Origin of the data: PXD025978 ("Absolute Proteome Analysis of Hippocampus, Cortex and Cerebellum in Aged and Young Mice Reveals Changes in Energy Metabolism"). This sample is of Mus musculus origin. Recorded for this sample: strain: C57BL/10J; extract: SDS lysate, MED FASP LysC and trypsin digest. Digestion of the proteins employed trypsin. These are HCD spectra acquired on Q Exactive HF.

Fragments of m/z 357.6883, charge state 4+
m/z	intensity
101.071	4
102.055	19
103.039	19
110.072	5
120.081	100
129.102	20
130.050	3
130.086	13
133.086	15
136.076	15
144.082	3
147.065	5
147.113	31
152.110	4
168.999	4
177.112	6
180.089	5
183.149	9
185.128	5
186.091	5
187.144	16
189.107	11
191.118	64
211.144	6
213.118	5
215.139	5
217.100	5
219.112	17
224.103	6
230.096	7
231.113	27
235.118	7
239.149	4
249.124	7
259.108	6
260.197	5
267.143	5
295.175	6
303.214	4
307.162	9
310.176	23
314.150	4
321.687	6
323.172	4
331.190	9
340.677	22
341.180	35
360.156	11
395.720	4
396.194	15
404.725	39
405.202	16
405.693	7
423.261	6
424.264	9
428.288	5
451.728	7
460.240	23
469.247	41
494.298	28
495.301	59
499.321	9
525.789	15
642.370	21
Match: EFTLEFSRDRK (prob. 99%)
Precursor mass error: +2.5 ppm
Bond coverage: 6 of 10
Measured neutral mass: 1426.724 Da
Stretches of unproven order: E1-T3, S7-D9
Assigned peaks: 147.113 = y1, 303.214 = y2, 152.110 = y2^2+, 331.190 = y5^2+, 404.725 = y6^2+, 469.247 = y7^2+, 525.789 = y8^2+, 129.102 = y1-H2O, 130.086 = y1-NH3, 395.720 = y6-H2O^2+, 460.240 = y7-H2O^2+, 259.108 = b2-H2O, 360.156 = b3-H2O, 102.055 = a1, 249.124 = a2, 120.081 = Imm-F